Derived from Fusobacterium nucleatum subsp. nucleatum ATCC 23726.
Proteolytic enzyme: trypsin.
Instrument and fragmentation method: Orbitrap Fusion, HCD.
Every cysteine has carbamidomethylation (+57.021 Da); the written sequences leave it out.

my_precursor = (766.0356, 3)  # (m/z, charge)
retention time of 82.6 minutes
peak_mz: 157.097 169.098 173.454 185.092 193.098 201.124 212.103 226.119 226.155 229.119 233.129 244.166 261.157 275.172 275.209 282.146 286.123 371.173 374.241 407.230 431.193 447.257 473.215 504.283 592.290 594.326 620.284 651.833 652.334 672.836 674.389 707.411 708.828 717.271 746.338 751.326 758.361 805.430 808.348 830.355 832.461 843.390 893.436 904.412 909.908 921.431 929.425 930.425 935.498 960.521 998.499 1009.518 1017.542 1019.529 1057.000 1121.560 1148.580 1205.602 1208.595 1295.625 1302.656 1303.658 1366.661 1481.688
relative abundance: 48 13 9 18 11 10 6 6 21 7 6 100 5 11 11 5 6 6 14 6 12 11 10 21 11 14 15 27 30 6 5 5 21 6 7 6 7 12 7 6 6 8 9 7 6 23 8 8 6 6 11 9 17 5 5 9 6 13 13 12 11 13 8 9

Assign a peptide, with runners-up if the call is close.
SPPAFDSLDASSGENNLFGDKK
Confidence: 90%

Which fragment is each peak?
a2	157.10
b2	185.09
y2	275.21
b3	282.15
internal PAFD	431.19
y4	447.26
y5	594.33
y6	707.41
b9	930.43
y8	935.50
y10	1121.56
y11	1208.60
y12	1295.63
y13	1366.66
y14	1481.69

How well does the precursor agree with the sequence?
Expected m/z 766.0291; deviation +8.5 ppm.

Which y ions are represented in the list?
y2, y4, y5, y6, y8, y10, y11, y12, y13 and y14.

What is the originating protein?
BD-FAE-like domain-containing protein (HMPREF0397_0259, D5RAM4), residues 377 to 398.

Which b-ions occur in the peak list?
b2, b3 and b9.